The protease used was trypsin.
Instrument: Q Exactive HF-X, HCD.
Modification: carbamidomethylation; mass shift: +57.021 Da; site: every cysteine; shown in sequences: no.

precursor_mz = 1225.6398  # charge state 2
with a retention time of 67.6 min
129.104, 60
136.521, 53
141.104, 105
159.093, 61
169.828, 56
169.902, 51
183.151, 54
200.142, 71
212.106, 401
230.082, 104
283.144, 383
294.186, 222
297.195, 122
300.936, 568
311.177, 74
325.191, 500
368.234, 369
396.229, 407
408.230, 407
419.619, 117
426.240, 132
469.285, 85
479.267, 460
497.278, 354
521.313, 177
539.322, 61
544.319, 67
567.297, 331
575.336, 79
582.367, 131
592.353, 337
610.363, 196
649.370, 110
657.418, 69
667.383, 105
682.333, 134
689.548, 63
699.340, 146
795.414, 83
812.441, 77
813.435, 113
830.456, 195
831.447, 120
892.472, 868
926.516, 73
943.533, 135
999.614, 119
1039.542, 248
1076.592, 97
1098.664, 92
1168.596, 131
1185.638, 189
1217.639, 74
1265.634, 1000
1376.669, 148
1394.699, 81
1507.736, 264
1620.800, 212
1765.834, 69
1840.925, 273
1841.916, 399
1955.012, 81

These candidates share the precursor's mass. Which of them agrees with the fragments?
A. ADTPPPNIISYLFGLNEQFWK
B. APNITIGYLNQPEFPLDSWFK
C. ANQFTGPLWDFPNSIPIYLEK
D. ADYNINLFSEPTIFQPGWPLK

Which one? B, APNITIGYLNQPEFPLDSWFK. Looking at matched b and y ions, we get 1 for A, 17 for B, 1 for C and 0 for D.

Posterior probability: 99%
Identified fragments:
129.104	y1-18
141.104	a2
159.093	Imm-W
212.106	int(PN)
283.144	b3
294.186	y2
325.191	int(PNI)
368.234	a4
396.229	b4
426.240	int(PNIT)
469.285	a5
479.267	b5-18
497.278	b5
539.322	int(PNITI)
567.297	y4
582.367	a6
592.353	b6-18
610.363	b6
649.370	b7-18
667.383	b7
682.333	y5
699.340	int(PEFPLD)
795.414	y6
812.441	b8-18
813.435	b8-17
830.456	b8
892.472	y7
926.516	b9-17
943.533	b9
1039.542	y8
1168.596	b11-17
1185.638	b11
1265.634	y10
1376.669	y11-17
1394.699	b13-17
1507.736	y12
1620.800	y13
1840.925	y15
1841.916	y15 iso1